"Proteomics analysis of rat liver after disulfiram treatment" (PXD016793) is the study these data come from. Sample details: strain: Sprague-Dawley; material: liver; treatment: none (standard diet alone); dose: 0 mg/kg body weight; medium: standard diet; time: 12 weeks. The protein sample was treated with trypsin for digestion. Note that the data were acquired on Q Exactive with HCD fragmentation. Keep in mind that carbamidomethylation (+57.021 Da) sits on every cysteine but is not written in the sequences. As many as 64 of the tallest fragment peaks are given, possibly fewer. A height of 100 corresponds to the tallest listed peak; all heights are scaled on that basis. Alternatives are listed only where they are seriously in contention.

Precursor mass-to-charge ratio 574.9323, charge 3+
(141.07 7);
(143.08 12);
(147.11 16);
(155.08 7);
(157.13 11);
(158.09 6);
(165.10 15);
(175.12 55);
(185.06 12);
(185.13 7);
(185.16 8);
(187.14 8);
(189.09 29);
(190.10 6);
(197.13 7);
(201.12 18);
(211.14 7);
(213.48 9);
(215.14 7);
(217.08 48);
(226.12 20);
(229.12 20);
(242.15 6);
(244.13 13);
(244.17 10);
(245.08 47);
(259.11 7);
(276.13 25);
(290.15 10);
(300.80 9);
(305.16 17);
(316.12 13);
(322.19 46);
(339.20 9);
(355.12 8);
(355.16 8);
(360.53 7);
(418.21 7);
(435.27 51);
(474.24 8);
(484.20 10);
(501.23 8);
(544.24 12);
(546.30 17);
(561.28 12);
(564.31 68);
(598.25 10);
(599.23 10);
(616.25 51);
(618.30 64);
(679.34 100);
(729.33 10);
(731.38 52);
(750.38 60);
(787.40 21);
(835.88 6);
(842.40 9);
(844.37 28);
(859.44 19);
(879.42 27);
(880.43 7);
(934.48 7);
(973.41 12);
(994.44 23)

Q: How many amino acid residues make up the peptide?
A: Peptide length = 14 residues.

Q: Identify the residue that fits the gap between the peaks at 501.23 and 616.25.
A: The separation is 115.02, consistent with aspartate (D) at residue mass 115.03.

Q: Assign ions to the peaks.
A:
y1-17: 158.09
y1: 175.12
internal DL-28: 201.12
internal DE-28: 217.08
b2-18: 226.12
internal DL: 229.12
b2: 244.13
internal DE: 245.08
y2-17: 305.16
y2: 322.19
b3-18: 355.16
y3: 435.27
b4-17: 484.20
b4: 501.23
y4-18: 546.30
y4: 564.31
b5-18: 598.25
b5-17: 599.23
b5: 616.25
y5: 679.34
b6: 729.33
y6: 750.38
b7: 844.37
y7: 879.42
b8: 973.41
y8: 994.44

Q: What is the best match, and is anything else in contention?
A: DKEQDLDEADELFR
Match probability: 0.99

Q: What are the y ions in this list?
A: y1, y2, y3, y4, y5, y6, y7 and y8.

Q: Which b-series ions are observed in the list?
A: b2, b4, b5, b6, b7 and b8.